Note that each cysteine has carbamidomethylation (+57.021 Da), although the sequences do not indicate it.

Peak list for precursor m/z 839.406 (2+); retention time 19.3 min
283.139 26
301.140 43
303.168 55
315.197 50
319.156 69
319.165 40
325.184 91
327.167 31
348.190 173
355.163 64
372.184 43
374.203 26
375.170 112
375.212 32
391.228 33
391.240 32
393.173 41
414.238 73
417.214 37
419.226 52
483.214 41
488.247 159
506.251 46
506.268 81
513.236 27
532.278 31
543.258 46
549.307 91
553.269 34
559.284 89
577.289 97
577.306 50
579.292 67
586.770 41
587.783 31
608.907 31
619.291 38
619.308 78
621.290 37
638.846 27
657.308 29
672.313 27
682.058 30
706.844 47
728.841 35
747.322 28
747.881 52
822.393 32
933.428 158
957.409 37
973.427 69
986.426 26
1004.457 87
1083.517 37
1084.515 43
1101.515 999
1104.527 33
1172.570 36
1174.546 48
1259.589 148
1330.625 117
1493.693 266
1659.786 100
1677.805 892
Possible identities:
#1 ALYASAPAADGAGKDDGK 0.99
Theoretical neutral mass: 1676.8006 Da
Explained intensity: 68%
Bond coverage: 9 of 17
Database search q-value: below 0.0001
Measured neutral mass: 1676.797 Da
Specificity: one end was not made by the enzyme
Residues whose order the peaks leave open: A1-L2, A9-A12, G13-D15, D16-K18
Annotation:
283.139 26 unassigned
301.140 43 unassigned
303.168 55 unassigned
315.197 50 unassigned
319.156 69 unassigned
319.165 40 y_3
325.184 91 unassigned
327.167 31 internal ASAP
348.190 173 b_3
355.163 64 internal PAAD
372.184 43 unassigned
374.203 26 unassigned
375.170 112 unassigned
375.212 32 unassigned
391.228 33 unassigned
391.240 32 unassigned
393.173 41 unassigned
414.238 73 unassigned
417.214 37 unassigned
419.226 52 b_4
483.214 41 unassigned
488.247 159 b_5-H2O
506.251 46 unassigned
506.268 81 b_5
513.236 27 unassigned
532.278 31 unassigned
543.258 46 unassigned
549.307 91 a_6
553.269 34 unassigned
559.284 89 b_6-H2O
577.289 97 unassigned
577.306 50 b_6
579.292 67 unassigned
586.770 41 y_13(2+)
587.783 31 unassigned
608.907 31 unassigned
619.291 38 unassigned
619.308 78 y_6
621.290 37 y_14-H2O(2+)
638.846 27 unassigned
657.308 29 y_15-NH3(2+)
672.313 27 unassigned
682.058 30 unassigned
706.844 47 unassigned
728.841 35 b_16-H2O(2+)
747.322 28 unassigned
747.881 52 unassigned
822.393 32 unassigned
933.428 158 y_10
957.409 37 unassigned
973.427 69 unassigned
986.426 26 unassigned
1004.457 87 y_11
1083.517 37 y_12-H2O
1084.515 43 y_12-H2O 13C
1101.515 999 y_12
1104.527 33 unassigned
1172.570 36 y_13
1174.546 48 unassigned
1259.589 148 y_14
1330.625 117 y_15
1493.693 266 y_16
1659.786 100 unassigned
1677.805 892 prec

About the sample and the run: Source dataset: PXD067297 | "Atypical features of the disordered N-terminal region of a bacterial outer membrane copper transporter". organism=Caulobacter vibrioides NA1000. Recorded for this sample: strain: NA1000; medium: PYE. The proteins had been digested by trypsin. The data come from timsTOF Pro.